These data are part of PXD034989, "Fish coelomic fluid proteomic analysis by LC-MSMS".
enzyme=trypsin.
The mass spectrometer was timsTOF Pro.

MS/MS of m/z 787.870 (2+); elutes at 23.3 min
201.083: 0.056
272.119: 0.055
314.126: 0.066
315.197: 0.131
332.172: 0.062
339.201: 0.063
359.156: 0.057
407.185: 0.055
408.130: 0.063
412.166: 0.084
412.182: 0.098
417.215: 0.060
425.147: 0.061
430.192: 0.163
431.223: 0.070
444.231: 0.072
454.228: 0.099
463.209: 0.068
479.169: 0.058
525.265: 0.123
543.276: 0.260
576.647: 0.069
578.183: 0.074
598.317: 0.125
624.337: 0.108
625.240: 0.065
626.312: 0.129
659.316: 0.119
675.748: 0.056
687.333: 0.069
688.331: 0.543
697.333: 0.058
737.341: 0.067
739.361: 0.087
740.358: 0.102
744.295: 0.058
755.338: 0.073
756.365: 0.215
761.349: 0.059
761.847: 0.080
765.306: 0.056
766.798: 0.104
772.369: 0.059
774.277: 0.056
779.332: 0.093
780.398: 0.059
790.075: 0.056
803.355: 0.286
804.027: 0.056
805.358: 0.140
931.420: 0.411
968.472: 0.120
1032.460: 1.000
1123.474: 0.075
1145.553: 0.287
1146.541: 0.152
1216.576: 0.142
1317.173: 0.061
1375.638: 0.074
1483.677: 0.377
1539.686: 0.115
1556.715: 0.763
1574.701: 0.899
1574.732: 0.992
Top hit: AEGTAITQDPM(ox)EPAK - high
Modifications: oxidation on M11 | Formula: C65H107N17O26S | Bonds covered: 9 of 14 | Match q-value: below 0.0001 | Neutral mass: 1573.725 Da
Fragment assignments: 315.20 = y(3), 688.33 = y(6), 803.36 = y(7), 931.42 = y(8), 1032.46 = y(9), 1145.55 = y(10), 1216.58 = y(11), 659.32 = y(12)(2+), 201.08 = b(2), 359.16 = b(4), 430.19 = b(5), 543.28 = b(6), 772.37 = b(8), 739.36 = y(7)-CH4SO, 412.18 = b(5)-H2O, 525.27 = b(6)-H2O, 626.31 = b(7)-H2O, 755.34 = b(8)-NH3, 1574.73 = parent